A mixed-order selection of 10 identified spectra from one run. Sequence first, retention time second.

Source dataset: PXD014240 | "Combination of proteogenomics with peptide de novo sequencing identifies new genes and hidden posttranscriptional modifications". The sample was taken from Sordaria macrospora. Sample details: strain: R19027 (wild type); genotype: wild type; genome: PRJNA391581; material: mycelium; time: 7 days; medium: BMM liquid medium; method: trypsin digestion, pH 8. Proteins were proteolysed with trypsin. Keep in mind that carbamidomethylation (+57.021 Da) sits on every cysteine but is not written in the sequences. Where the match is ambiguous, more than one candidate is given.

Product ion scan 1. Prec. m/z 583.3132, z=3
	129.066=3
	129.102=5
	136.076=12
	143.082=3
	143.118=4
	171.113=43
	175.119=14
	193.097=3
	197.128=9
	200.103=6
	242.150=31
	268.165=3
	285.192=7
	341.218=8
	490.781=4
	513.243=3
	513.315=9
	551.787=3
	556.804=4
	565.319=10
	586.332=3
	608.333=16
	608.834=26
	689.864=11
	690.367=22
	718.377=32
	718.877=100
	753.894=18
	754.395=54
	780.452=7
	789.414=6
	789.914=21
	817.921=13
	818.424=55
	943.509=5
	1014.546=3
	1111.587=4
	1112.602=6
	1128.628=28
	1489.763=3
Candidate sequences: {"LGAAGYSPAYGARPLQR": 0.99}
Peaks accounted for:
175.119: y1
513.315: y4
1128.628: y10
608.333: y11++
689.864: y12++
718.377: y13++
753.894: y14++
789.414: y15++
817.921: y16++
171.113: b2
242.150: b3
780.452: y7-NH3
943.509: y8-NH3
1014.546: y9-NH3
1489.763: y14-NH3
143.118: a2
129.066: int(GA)
143.082: int(AA)
200.103: int(GAA)
136.076: immonium Y
RT: 33.4 min

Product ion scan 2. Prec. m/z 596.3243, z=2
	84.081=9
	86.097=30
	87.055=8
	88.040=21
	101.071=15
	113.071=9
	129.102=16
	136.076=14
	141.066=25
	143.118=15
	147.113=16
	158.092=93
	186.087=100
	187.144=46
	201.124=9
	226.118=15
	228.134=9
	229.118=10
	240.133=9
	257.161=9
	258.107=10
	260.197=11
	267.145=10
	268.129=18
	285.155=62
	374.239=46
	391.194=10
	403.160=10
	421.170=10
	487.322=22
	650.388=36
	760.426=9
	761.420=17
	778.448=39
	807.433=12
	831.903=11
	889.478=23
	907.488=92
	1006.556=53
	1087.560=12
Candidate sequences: {"NAVEQYINLK": 0.99}
Peaks accounted for:
147.113: y1
260.197: y2
374.239: y3
487.322: y4
650.388: y5
778.448: y6
907.488: y7
1006.556: y8
186.087: b2
285.155: b3
129.102: y1-H2O
761.420: y6-NH3
889.478: y7-H2O
267.145: b3-H2O
268.129: b3-NH3
87.055: a1
158.092: a2
257.161: a3
201.124: int(VE-CO)
228.134: int(IN)
229.118: int(VE)
258.107: int(EQ)
391.194: int(YIN)
403.160: int(EQY-H2O)
421.170: int(EQY)
84.081: immonium K-NH3
86.097: immonium L/I
101.071: immonium Q
136.076: immonium Y
RT: 44.9 min

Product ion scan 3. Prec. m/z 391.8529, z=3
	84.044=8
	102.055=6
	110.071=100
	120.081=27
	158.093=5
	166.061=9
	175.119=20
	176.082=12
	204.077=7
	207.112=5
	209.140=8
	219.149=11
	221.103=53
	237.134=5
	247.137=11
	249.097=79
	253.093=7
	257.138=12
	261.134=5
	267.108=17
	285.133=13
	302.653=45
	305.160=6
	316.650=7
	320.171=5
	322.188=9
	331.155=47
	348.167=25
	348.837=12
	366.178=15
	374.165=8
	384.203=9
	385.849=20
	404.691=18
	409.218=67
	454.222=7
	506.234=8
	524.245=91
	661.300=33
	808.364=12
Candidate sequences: {"EHVFHDSFR": 0.99}
Peaks accounted for:
175.119: y1
322.188: y2
409.218: y3
524.245: y4
661.300: y5
331.155: y5++
808.364: y6
404.691: y6++
454.222: y7++
348.837: y8+++
267.108: b2
366.178: b3
158.093: y1-NH3
305.160: y2-NH3
506.234: y4-H2O
249.097: b2-H2O
348.167: b3-H2O
316.650: b5-H2O++
374.165: b6-H2O++
102.055: a1
385.849: precursor-H2O+++
209.140: int(HV-CO)
237.134: int(HV)
253.093: int(HD)
257.138: int(FH-CO)
285.133: int(FH)
384.203: int(HVF)
84.044: immonium E-H2O
110.071: immonium H
120.081: immonium F
RT: 10.5 min

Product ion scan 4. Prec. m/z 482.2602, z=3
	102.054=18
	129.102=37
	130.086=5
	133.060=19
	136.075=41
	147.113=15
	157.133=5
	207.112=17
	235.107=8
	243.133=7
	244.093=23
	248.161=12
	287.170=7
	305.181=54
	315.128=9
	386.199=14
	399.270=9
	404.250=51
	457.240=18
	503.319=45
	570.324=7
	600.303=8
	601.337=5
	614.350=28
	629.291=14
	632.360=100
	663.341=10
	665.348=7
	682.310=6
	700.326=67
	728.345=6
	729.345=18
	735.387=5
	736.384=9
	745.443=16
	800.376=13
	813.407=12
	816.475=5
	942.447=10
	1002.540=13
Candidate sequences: {"DQAKGEAIEVVGTK": 0.99}
Peaks accounted for:
147.113: y1
248.161: y2
305.181: y3
404.250: y4
503.319: y5
632.360: y6
745.443: y7
816.475: y8
1002.540: y10
601.337: y12++
244.093: b2
315.128: b3
629.291: b6
700.326: b7
813.407: b8
942.447: b9
129.102: y1-H2O
130.086: y1-NH3
287.170: y3-H2O
614.350: y6-H2O
682.310: b7-H2O
243.133: int(IE)
102.054: immonium E
RT: 22.6 min

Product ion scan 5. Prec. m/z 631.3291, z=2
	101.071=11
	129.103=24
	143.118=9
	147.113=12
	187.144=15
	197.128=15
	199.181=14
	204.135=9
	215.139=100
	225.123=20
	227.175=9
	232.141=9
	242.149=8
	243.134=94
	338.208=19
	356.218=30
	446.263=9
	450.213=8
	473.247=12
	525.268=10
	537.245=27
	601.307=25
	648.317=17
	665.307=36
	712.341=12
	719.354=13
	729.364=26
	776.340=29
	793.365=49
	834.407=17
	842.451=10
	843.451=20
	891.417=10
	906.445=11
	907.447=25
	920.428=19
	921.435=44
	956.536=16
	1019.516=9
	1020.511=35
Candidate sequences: {"EILLQQSAM[+15.9949]GR": 0.90}
Peaks accounted for:
232.141: y2
450.213: y4
537.245: y5
665.307: y6
793.365: y7
906.445: y8
243.134: b2
356.218: b3
473.247: y5-CH4SO
601.307: y6-CH4SO
729.364: y7-CH4SO
776.340: y7-NH3
842.451: y8-CH4SO
225.123: b2-H2O
338.208: b3-H2O
215.139: a2
199.181: int(IL-CO)
227.175: int(IL)
242.149: int(LQ)
101.071: immonium Q
Looks chimeric with: ELVSNASDALDK (2+, m/z 631.32): y1 147.113, y4 446.263, y6 648.317, y7 719.354, y9 920.428
RT: 30.4 min

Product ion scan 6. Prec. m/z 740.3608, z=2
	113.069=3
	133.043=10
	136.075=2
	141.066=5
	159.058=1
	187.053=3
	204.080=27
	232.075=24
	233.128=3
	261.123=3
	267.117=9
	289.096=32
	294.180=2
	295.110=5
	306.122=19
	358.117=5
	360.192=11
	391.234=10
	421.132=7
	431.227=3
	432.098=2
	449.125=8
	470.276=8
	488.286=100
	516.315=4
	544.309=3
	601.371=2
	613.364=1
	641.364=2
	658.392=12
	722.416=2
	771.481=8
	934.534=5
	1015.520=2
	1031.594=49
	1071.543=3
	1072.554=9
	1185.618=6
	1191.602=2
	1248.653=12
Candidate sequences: {"CAGCPYLGLPPFK": 0.99}
Peaks accounted for:
294.180: y2
391.234: y3
488.286: y4
601.371: y5
658.392: y6
771.481: y7
934.534: y8
1031.594: y9
1248.653: y11
232.075: b2
289.096: b3
449.125: b4
470.276: y4-H2O
641.364: y6-NH3
133.043: a1
204.080: a2
421.132: a4
233.128: int(PY-CO)
261.123: int(PY)
431.227: int(PYLG)
544.309: int(PYLGL)
136.075: immonium Y
RT: 65.9 min

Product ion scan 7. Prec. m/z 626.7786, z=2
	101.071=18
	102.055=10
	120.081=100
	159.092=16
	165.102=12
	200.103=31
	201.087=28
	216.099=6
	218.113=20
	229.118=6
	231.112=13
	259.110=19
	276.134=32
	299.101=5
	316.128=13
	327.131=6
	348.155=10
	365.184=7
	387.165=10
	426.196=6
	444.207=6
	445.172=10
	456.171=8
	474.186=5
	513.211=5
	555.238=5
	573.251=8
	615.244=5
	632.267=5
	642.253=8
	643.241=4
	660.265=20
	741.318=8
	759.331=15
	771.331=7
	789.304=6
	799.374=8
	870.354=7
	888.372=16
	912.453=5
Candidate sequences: {"WEESGAVEFQA": 0.99}
Peaks accounted for:
218.113: y2
365.184: y3
316.128: b2
445.172: b3
660.265: b6
759.331: b7
888.372: b8
200.103: y2-H2O
201.087: y2-NH3
348.155: y3-NH3
642.253: b6-H2O
741.318: b7-H2O
870.354: b8-H2O
632.267: a6
216.099: int(SGA)
229.118: int(VE)
276.134: int(FQ)
101.071: immonium Q
102.055: immonium E
120.081: immonium F
159.092: immonium W
RT: 58.6 min

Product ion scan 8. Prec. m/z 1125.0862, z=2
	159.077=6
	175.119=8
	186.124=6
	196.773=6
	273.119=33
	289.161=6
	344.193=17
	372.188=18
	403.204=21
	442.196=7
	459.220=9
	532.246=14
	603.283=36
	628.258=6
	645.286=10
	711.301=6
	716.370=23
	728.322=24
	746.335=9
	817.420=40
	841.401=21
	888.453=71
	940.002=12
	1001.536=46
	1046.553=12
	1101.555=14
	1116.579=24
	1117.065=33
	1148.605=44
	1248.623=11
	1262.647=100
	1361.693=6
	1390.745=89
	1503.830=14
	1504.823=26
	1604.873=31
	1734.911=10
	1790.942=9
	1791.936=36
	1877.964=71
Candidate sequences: {"SANVSGETIKNFLATLAENNR": 0.90}
Peaks accounted for:
175.119: y1
289.161: y2
403.204: y3
532.246: y4
603.283: y5
716.370: y6
817.420: y7
888.453: y8
1001.536: y9
1148.605: y10
1262.647: y11
1390.745: y12
1503.830: y13
1604.873: y14
1790.942: y16
1877.964: y17
159.077: b2
273.119: b3
372.188: b4
459.220: b5
645.286: b7
746.335: b8
1101.555: b11
1248.623: b12
1361.693: b13
442.196: b5-NH3
628.258: b7-NH3
728.322: b8-H2O
841.401: b9-H2O
344.193: a4
1504.823: y13 13C
RT: 78.3 min

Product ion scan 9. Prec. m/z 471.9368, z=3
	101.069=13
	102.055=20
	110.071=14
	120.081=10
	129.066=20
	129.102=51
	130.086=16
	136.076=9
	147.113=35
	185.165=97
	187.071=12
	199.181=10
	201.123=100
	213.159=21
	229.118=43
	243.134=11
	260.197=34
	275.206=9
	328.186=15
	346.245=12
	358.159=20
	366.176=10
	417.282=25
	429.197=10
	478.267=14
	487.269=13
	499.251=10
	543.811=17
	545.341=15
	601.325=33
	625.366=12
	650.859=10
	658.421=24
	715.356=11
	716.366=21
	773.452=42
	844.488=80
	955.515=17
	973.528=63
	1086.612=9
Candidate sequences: {"IVDLEADLQAAKK": 0.99}
Peaks accounted for:
147.113: y1
275.206: y2
346.245: y3
417.282: y4
545.341: y5
658.421: y6
773.452: y7
844.488: y8
973.528: y9
487.269: y9++
1086.612: y10
543.811: y10++
601.325: y11++
650.859: y12++
213.159: b2
328.186: b3
129.102: y1-H2O
130.086: y1-NH3
955.515: y9-H2O
478.267: y9-H2O++
185.165: a2
187.071: int(AD)
201.123: int(DL-CO)
229.118: int(DL)
243.134: int(LE)
358.159: int(DLE)
429.197: int(DLEA)
102.055: immonium E
RT: 42.0 min

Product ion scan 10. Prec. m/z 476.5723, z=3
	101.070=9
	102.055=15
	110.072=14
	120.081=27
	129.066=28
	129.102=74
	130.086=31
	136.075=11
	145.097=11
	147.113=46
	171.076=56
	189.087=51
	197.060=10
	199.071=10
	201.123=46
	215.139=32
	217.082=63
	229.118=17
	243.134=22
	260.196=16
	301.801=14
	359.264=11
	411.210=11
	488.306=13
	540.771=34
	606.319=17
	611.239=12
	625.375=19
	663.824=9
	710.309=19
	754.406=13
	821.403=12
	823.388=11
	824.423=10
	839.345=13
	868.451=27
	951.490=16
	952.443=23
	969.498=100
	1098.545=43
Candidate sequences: {"TDLETNEHEVLK": 0.99}
Peaks accounted for:
147.113: y1
260.196: y2
359.264: y3
488.306: y4
625.375: y5
754.406: y6
868.451: y7
969.498: y8
1098.545: y9
606.319: y10++
663.824: y11++
217.082: b2
129.102: y1-H2O
130.086: y1-NH3
951.490: y8-H2O
540.771: y9-H2O++
199.071: b2-H2O
189.087: a2
201.123: int(DL-CO)
215.139: int(LE-CO)
229.118: int(DL)
243.134: int(LE)
102.055: immonium E
110.072: immonium H
RT: 21.7 min